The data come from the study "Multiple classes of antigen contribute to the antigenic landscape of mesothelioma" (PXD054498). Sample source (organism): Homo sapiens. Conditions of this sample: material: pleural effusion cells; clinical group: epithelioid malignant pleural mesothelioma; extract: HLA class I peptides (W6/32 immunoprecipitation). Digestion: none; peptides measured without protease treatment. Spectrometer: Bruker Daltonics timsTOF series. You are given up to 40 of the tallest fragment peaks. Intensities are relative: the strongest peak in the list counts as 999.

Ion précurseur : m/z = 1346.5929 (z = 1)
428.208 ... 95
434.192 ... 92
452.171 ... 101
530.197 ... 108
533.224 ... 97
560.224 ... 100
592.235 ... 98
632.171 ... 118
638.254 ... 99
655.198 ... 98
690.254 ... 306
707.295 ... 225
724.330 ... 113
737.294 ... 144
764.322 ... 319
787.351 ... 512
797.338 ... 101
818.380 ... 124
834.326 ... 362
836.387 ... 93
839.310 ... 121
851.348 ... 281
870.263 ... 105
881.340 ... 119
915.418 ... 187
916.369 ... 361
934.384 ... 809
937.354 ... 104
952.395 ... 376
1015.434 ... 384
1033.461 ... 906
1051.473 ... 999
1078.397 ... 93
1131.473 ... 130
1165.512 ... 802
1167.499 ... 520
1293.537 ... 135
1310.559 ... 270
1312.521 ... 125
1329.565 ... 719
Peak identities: y7+ = 787.351, y8+ = 915.418, y10+ = 1131.473, b5+ = 560.224, b6+ = 707.295, b7+ = 764.322, b8+ = 851.348, b9+ = 952.395, b10+ = 1051.473, b11+ = 1165.512, b6-NH3+ = 690.254, b8-NH3+ = 834.326, b9-H2O+ = 934.384, b10-H2O+ = 1033.461, parent-NH3+ = 1329.565
Leading candidate: NTDTQFGSTVNY
Probability correct: 0.90
Molecular formula: C57H83N15O23
Calculated monoisotopic mass: 1345.5786 Da
Cleavages seen: 9 of 11
Protein: Complement receptor type 1 (CR1, P17927)
Organism: Homo sapiens
Precursor neutral mass: 1345.586 Da
Stretches of unproven order: N1-T2, D3-T4